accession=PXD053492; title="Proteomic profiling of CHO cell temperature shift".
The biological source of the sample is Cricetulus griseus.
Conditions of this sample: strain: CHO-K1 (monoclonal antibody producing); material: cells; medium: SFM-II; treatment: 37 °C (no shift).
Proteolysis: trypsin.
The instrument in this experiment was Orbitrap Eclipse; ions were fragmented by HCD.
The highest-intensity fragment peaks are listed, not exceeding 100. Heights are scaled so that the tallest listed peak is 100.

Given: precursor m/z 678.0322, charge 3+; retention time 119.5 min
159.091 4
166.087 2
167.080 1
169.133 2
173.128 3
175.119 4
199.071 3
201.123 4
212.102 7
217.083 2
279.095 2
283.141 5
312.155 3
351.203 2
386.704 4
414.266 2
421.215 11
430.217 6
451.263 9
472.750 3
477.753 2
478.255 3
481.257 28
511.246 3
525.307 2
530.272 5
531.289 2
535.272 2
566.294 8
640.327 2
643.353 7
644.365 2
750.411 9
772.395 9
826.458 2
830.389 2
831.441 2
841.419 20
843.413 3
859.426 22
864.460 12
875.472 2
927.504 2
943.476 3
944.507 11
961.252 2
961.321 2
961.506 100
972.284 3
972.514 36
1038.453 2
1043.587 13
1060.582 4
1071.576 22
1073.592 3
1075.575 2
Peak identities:
175.119: y_1 +R
451.263: y_3 +YI
566.294: y_4 +D
750.411: y_6 +AL
864.460: y_7 +N
961.506: y_8 +P
481.257: y_8^2+
1060.582: y_9 +V
530.272: b_4
643.353: b_5 +L
772.395: b_6 +E
386.704: b_6^2+
859.426: b_7 +S
430.217: b_7^2+
972.514: b_8 +L
1071.576: b_9 +V
472.750: y_8-NH3^2+
841.419: b_7-H2O
421.215: b_7-H2O^2+
477.753: b_8-H2O^2+
1043.587: a_9
173.128: int SL-CO
199.071: int ES-H2O
201.123: int SL
212.102: int PN
217.083: int ES
279.095: int DY
283.141: int PNA
511.246: int PNALD
478.255: b_8-H2O^2+ M+1
Possible sequences:
1) RFPELESLVPNALDYIR 99%
PTMs: none; Chemical formula: C93H146N24O27; Theoretical neutral mass: 2031.0789 Da; Precursor mass error: -2.0 ppm; Neutral mass: 2031.075 Da; Order not shown by the fragments: R1-E4, A12-L13, Y15-I16